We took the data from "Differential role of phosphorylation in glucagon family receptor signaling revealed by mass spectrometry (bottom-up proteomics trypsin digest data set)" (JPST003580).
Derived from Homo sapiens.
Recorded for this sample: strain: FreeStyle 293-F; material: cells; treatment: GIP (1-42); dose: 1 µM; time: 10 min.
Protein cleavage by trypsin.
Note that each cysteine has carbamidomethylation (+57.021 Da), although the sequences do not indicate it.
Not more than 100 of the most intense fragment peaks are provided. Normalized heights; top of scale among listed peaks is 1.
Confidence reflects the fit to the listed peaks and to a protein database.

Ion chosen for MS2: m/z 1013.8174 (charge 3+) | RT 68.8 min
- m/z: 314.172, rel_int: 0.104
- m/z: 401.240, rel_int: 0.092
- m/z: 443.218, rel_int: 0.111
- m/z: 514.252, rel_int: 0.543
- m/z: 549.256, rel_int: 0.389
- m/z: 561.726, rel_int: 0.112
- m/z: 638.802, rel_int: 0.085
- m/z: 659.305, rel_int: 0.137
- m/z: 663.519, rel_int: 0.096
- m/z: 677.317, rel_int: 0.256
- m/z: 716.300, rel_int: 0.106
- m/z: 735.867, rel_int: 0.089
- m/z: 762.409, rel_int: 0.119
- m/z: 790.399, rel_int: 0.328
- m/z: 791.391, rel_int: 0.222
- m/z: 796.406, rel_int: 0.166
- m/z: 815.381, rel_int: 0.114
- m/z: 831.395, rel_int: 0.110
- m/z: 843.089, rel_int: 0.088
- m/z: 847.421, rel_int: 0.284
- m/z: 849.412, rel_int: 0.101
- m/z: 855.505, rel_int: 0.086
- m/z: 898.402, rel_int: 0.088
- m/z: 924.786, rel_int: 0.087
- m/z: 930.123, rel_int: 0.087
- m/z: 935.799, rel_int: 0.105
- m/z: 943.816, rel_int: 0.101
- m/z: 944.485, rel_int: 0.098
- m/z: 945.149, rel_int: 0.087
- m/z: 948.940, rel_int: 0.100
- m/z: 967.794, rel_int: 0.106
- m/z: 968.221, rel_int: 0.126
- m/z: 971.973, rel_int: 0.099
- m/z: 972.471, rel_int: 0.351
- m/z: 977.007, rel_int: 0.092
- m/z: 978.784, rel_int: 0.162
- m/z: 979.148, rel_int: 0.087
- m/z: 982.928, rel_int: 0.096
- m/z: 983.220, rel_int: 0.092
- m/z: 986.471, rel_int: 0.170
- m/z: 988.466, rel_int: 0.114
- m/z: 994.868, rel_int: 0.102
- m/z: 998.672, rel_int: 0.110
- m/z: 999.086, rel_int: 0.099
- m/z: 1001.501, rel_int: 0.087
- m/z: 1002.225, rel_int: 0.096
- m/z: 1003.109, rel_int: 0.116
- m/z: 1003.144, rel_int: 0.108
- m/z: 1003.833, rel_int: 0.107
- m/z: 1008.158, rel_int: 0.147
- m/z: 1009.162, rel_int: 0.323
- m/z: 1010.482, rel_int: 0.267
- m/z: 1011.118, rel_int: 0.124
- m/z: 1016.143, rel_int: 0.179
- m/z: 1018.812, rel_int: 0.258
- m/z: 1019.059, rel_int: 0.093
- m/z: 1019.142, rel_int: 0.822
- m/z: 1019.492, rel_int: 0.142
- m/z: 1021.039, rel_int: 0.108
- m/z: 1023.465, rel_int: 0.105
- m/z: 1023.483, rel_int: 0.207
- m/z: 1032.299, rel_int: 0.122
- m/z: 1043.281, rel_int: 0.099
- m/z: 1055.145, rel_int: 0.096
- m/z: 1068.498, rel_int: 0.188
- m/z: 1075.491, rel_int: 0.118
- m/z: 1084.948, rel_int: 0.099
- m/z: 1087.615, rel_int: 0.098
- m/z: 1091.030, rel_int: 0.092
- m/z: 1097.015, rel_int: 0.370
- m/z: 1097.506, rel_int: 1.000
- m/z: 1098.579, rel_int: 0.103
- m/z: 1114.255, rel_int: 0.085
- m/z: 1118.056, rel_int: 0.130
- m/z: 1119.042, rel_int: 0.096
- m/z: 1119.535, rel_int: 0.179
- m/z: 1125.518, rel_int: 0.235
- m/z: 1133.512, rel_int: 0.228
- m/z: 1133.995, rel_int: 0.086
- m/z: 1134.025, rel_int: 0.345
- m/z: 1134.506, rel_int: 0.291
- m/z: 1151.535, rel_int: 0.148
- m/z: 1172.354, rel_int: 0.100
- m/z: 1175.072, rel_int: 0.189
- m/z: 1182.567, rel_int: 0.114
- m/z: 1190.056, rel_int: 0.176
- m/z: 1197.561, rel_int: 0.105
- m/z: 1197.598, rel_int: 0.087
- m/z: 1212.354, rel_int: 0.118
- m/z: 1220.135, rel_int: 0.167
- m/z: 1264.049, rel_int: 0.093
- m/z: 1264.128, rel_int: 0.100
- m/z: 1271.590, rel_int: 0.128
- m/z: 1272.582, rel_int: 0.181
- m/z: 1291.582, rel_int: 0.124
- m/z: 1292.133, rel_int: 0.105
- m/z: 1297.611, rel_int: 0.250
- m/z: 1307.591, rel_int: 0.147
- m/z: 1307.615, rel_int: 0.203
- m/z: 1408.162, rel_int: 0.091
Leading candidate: unassigned
Neutral mass: 3038.430 Da